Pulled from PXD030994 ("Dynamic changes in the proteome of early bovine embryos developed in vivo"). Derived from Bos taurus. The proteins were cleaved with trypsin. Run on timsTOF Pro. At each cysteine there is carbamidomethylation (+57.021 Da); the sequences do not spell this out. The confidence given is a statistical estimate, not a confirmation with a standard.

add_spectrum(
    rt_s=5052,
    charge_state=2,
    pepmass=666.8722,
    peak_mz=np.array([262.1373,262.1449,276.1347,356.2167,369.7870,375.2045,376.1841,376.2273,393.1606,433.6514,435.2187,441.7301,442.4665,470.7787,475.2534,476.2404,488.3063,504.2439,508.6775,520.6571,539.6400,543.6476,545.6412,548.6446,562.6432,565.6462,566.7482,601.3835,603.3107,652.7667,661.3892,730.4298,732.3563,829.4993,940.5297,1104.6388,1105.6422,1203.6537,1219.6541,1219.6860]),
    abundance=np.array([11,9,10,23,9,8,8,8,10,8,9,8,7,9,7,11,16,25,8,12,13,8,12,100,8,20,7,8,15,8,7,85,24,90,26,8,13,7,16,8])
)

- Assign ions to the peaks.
  - y2 +DK, 262.1373
- y4 +LL, 488.3063
- y5 +L, 601.3835
- y6 +E, 730.4298
- y7 +V, 829.4993
- y9 +FQ, 1104.6388
- y10 +D, 1219.6541
- b3 +LDF, 376.1841
- b4 +Q, 504.2439
- b5 +V, 603.3107
- b6 +E, 732.3563
- internal-FQ, 276.1347
- internal-ELL, 356.2167

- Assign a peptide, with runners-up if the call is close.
  LDFQVELLLDK - firm, 99%